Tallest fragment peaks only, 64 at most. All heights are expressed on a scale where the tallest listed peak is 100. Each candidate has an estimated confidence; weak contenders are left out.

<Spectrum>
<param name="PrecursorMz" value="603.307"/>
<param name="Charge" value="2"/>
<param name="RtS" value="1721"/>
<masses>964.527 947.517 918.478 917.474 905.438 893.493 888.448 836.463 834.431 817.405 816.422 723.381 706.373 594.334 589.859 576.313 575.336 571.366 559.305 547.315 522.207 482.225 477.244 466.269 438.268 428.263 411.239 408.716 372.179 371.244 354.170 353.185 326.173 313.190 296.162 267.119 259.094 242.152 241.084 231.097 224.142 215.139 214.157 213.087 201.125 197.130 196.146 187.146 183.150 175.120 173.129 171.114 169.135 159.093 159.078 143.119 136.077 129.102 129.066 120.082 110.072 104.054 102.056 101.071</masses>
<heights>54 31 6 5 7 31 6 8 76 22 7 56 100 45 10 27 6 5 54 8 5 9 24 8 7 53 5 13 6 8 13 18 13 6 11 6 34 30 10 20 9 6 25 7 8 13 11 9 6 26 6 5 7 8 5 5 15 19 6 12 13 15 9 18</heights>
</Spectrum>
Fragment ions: y1 at 175.120; y3 at 371.244; y4 at 428.263; y5 at 559.305; y6 at 706.373; y7 at 834.431; y8 at 947.517; b2 at 259.094; b3 at 372.179; y4-NH3 at 411.239; y7-NH3 at 817.405; b2-H2O at 241.084; b3-H2O at 354.170; b4-H2O at 482.225; a1 at 102.056; a2 at 231.097; int PV-CO at 169.135; int PV at 197.130; int IQ-CO at 214.157; int IQ at 242.152; imm Q at 101.071; imm M at 104.054; imm F at 120.082
Match: EEIQFMGPVR (99%)
Modifications: none
Bond coverage: 7 of 9
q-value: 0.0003
Observed mass: 1204.599 Da
Order not fixed by the main ion series: P8-V9

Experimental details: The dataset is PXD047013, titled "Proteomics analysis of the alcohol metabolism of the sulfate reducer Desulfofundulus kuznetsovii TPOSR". Sample source (organism): Desulfofundulus sp. TPOSR. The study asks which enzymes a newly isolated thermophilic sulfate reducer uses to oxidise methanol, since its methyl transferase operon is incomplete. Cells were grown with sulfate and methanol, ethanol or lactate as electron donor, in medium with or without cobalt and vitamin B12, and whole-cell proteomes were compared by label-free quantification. Sample details: strain: TPOSR (DSM 110707); genome: GCF_011393055.1; material: cells; treatment: lactate (20 mM) as electron donor; time: mid-exponential phase. Digestion protease: trypsin. Instrument and fragmentation method: Orbitrap Exploris 480, HCD.